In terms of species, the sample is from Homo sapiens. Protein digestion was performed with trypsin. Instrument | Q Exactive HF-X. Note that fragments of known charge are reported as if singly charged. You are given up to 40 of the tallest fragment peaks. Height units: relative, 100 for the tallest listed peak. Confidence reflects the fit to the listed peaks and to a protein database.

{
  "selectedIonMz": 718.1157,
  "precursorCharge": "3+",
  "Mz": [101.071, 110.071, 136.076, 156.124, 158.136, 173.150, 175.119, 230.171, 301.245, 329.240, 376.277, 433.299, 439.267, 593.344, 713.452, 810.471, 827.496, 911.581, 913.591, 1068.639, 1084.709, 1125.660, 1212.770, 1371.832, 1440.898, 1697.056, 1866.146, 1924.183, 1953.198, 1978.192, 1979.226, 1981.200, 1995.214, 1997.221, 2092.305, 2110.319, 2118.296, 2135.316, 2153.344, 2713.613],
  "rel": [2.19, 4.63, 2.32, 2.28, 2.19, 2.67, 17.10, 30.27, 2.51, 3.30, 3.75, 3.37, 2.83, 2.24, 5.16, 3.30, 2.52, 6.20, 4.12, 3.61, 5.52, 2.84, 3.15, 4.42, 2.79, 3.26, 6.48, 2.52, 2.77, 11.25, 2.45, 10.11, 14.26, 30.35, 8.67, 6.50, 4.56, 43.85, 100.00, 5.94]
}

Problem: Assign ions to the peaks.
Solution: 175.119 y1 +R, 1084.709 y8, 1212.770 y9 +Q, 329.240 b1 +[TMT6plex]-V, 713.452 b4 +LRD, 827.496 b5 +N, 1068.639 b7 +IQ, 1125.660 b8 +G, 1697.056 b11 +ITK[TMT6plex], 439.267 y4-NH3, 810.471 b5-NH3, 301.245 a1, 101.071 imm(Q), 230.171 intact tag

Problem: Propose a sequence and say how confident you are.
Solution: [TMT6plex]-VLRDNIQGITK[TMT6plex]PAIR (prob. 0.99)

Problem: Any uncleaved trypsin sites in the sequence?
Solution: 1, located after R3.

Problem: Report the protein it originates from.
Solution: Histone H4 (H4C1, P62805), residues 22 to 36.

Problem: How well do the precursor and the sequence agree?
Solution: By calculation the m/z is 718.1159, which means an error of -0.2 ppm.

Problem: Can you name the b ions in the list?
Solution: b1, b4, b5, b7, b8 and b11.